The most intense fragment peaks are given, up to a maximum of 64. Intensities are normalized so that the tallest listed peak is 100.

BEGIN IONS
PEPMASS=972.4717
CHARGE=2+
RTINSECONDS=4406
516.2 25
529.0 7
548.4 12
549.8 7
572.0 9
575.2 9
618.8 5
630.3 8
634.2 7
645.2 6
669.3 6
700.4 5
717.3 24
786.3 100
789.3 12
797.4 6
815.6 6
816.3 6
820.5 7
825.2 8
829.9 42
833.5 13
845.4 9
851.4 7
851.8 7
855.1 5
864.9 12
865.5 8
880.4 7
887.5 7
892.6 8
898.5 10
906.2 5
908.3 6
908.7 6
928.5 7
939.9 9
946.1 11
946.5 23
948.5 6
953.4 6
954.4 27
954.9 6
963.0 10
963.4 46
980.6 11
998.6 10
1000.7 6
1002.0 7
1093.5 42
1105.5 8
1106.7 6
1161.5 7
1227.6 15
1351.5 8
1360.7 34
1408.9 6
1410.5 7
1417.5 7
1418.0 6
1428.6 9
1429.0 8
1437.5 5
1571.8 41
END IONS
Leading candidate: IATSPGGPGLFTQSNPEDR
Conf.: confident, 99%
Modifications: none; Calculated mass: 1942.9385 Da; Intensity explained: 57%; Cleavages seen: 10 of 18; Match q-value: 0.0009; Organism: Prymnesium parvum; Measured neutral mass: 1942.929 Da; Order not fixed by the main ion series: I1-A2, P5-G7, P8-L10, P16-R19
Assignments:
y4: 516.2
y5: 630.3
y6: 717.3
y7: 845.4
y8: 946.5
y9: 1093.5
y12: 1360.7
y15: 1571.8
y15^2: 786.3
y16^2: 829.9
y17^2: 880.4
b10: 851.4
b11: 998.6
b13: 1227.6
b15: 1428.6
y8-18: 928.5
b10-18: 833.5
b11-18: 980.6
precursor-18^2: 963.4

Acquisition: The sample material stems from Prymnesium parvum. Sample conditions: strain: 12B1; material: lyophilized cell pellet; extract: tryptic peptides (urea/SDS lysate). The digestion used trypsin. The spectra come from Orbitrap Fusion, and fragmentation was by CID. MS2 resolution: low (0.5 m/z tolerance).